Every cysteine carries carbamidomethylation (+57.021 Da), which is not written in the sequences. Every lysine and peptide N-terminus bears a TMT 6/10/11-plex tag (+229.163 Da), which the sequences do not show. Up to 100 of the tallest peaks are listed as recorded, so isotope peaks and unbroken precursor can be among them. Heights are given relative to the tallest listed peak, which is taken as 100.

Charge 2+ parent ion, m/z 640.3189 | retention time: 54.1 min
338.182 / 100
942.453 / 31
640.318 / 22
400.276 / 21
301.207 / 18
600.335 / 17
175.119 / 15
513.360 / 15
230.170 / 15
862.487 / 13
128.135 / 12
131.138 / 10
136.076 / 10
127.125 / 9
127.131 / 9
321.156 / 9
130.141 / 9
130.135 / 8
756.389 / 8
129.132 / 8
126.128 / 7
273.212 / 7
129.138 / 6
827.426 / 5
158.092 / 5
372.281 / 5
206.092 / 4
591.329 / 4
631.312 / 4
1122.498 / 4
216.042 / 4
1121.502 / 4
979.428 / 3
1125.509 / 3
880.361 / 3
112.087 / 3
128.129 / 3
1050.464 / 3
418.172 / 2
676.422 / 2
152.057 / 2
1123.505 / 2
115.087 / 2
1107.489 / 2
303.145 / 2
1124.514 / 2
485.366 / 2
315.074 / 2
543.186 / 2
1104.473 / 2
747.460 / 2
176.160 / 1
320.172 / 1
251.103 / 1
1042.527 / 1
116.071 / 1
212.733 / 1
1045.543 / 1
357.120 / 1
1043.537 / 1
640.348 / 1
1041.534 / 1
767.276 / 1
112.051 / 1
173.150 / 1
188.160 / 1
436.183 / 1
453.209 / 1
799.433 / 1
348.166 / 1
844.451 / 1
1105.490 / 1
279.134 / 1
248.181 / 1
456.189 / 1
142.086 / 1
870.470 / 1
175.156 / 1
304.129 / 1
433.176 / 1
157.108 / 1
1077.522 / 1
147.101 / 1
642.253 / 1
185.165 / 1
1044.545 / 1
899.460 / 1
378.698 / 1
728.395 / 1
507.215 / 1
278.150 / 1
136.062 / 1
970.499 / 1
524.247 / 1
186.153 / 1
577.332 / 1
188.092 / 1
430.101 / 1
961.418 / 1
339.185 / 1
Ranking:
  AVLY(ph)ADYR	near certain
Modified residues: phosphorylation on Y4
Formula: C53[13C]4H88N12[15N]O18P
Monoisotopic mass: 1278.6212 Da
Precursor mass error: +1.6 ppm
Matched intensity: 80%
Bonds covered: 7 of 7
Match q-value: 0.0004
Protein's organism: Homo sapiens
Fragment ions: 338.182 (y2); 942.453 (b6); 640.318 (p^2+); 400.276 (b2); 301.207 (b1); 175.119 (y1); 513.360 (b3); 230.170 (tag ion); 128.135 (reporter ion); 131.138 (reporter ion); 136.076 (immonium Y); 127.125 (reporter ion); 127.131 (reporter ion); 321.156 (y2-NH3); 130.141 (reporter ion); 130.135 (reporter ion); 756.389 (b4); 129.132 (reporter ion); 126.128 (reporter ion); 273.212 (a1); 129.138 (reporter ion); 827.426 (b5); 158.092 (y1-NH3); 372.281 (a2); 591.329 (p-H3PO4^2+); 631.312 (p-H2O^2+); 216.042 (immonium Y(ph)); 979.428 (y7); 880.361 (y6); 112.087 (immonium R-NH3); 128.129 (reporter ion); 485.366 (a3); 315.074 (internal-Y(ph)A); 543.186 (internal-LY(ph)AD); 320.172 (y2-H2O); 357.120 (internal-LY(ph)); 767.276 (y5); 436.183 (y3-NH3); 453.209 (y3); 799.433 (a5); 456.189 (internal-VLY(ph)); 157.108 (y1-H2O); 728.395 (a4); 507.215 (y4-NH3); 524.247 (y4); 430.101 (internal-Y(ph)AD); 961.418 (y7-H2O); 339.185 (y2 isotope)

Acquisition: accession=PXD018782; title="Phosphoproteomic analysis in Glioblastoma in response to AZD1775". The sample analysed here came from Homo sapiens. Sample conditions: strain: patient-derived xenograft line GBM22; material: glioblastoma xenograft tumour tissue; health: glioblastoma; method: TMT10plex labelling. Digestion enzyme: trypsin. Fragment ions were generated by HCD.